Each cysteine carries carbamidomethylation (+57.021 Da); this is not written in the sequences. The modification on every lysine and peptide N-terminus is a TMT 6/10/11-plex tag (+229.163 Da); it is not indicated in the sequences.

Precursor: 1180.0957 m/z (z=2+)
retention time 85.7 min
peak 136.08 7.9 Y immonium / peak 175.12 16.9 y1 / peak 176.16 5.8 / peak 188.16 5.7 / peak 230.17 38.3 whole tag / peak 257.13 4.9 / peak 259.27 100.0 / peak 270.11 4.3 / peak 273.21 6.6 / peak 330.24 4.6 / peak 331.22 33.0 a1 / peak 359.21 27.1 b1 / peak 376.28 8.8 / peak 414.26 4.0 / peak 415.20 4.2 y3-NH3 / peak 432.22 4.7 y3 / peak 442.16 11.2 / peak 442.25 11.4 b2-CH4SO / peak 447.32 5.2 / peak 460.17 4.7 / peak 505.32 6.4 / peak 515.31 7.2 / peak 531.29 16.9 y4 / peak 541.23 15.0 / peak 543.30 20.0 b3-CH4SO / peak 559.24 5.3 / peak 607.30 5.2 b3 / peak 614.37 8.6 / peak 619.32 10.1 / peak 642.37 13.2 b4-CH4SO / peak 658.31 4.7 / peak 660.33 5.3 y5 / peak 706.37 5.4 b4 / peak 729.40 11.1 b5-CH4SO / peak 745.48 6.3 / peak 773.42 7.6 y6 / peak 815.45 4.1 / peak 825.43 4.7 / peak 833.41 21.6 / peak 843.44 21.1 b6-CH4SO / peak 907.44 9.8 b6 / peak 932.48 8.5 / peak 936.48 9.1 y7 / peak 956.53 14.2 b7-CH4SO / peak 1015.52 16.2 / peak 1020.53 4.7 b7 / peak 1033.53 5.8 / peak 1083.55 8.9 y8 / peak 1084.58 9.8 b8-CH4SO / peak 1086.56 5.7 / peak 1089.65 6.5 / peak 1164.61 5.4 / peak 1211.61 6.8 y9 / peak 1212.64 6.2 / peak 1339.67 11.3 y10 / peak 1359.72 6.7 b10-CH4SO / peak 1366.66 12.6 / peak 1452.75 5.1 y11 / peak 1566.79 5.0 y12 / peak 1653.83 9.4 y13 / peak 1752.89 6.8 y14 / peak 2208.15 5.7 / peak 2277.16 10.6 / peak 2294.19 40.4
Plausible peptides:
1. EM[Oxidation]TVSNIQQFYLEVQER [near certain]
Mods: oxidation on M2 | Formula: C100[13C]4H164N25[15N]O34S | Calculated monoisotopic mass: 2358.1729 Da | Precursor mass error: +1.7 ppm | Intensity explained: 48%

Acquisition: The specimen is from Bacillus subtilis PY79. Sample conditions: strain: PY79; material: mature spores; extract: high pH reversed-phase peptide fraction; fraction: 3. Peptides were produced with trypsin as the protease. Acquisition was done on Orbitrap Fusion.